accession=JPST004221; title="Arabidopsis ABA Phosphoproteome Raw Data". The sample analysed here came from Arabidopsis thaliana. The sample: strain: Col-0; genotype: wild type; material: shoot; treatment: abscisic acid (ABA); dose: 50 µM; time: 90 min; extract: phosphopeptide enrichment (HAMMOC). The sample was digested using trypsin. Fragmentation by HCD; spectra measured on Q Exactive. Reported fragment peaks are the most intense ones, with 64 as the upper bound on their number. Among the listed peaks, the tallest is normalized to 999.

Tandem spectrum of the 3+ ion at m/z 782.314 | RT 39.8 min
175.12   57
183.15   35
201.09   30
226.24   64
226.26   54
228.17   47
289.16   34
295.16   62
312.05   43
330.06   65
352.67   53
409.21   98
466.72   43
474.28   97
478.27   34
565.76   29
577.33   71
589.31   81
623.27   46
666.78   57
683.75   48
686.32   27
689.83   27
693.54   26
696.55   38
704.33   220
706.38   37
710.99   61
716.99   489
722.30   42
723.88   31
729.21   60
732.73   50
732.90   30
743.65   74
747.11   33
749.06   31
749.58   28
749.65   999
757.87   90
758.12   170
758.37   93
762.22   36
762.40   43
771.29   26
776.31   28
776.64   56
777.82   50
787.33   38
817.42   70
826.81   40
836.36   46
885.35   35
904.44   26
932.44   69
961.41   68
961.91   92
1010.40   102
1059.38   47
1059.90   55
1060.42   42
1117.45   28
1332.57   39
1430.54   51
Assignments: {"prec-H3PO4(3+)": 749.65, "y6": 704.33, "y17-H3PO4(2+)": 1010.40, "y7(2+)": 409.21, "y4": 474.28, "y5": 589.31, "b5": 577.33, "y7": 817.42, "y8": 932.44, "y5(2+)": 295.16, "y1": 175.12, "prec-NH3(3+)": 776.64, "y6(2+)": 352.67, "b12-H3PO4": 1430.54, "b2": 228.17, "y17(2+)": 1059.38, "y11-H3PO4(2+)": 623.27, "y8(2+)": 466.72, "b6": 706.38, "y15-H3PO4(2+)": 885.35, "y2": 289.16, "b4": 478.27, "y10-H3PO4(2+)": 565.76, "prec-H2O(3+)": 776.31, "b9": 1117.45, "y6-H2O": 686.32, "b8-H3PO4": 904.44, "y13-H3PO4(2+)": 771.29}
Putative peptide: KVSYVES(ph)EDS(ph)EDIDDGKNR (99%)
Modifications: phosphorylation on S7 and phosphorylation on S10; Molecular formula: C89H143N25O45P2; Theoretical neutral mass: 2343.9145 Da; Matched intensity: 53%